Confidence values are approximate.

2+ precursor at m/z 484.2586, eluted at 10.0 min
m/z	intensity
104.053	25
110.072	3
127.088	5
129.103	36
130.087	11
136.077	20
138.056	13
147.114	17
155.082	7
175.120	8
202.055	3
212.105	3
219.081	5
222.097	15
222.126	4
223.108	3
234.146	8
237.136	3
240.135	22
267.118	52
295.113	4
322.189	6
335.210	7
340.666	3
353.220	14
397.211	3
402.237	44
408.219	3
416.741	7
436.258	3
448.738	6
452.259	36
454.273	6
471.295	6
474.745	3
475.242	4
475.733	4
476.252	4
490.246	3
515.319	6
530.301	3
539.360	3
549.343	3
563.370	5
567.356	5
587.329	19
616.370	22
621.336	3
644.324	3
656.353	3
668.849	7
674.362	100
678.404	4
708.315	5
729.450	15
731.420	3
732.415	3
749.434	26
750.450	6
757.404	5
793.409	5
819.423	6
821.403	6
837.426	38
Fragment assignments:
104.05	immonium M
129.10	y1-H2O
130.09	y1-NH3
147.11	y1
155.08	b2-CH4SO
219.08	b2
416.74	y7-CH4SO++
448.74	y7++
452.26	precursor-CH4SO++
563.37	y4
678.40	y5
708.32	b6
731.42	y6-H2O
732.42	y6-NH3
749.43	y6
757.40	b7-CH4SO
793.41	a7
821.40	b7
Best match: AM[+15.9949]ADRFLK, probability 99%
Modified residues: oxidation on M2
Calculated mass: 966.4957 Da
Precursor error: +7.2 ppm
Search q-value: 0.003
Protein match: Regulator of K+ conductance, C-terminal (DEACI_1335, A0A8S0WF54)
Species: Acididesulfobacillus acetoxydans
Observed mass: 966.503 Da
Order not shown by the fragments: R5-F6

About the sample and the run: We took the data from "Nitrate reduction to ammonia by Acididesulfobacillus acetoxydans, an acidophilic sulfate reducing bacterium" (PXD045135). Sample source (organism): Acididesulfobacillus acetoxydans. Sample conditions: strain: DSM 29876; material: cells; medium: anoxic basal medium with glycerol and yeast extract; time: mid-exponential phase; treatment: sulfate as electron acceptor (20 mM sulfate). Proteins were subjected to digestion with trypsin. Run on Orbitrap Exploris 480, fragmented with HCD.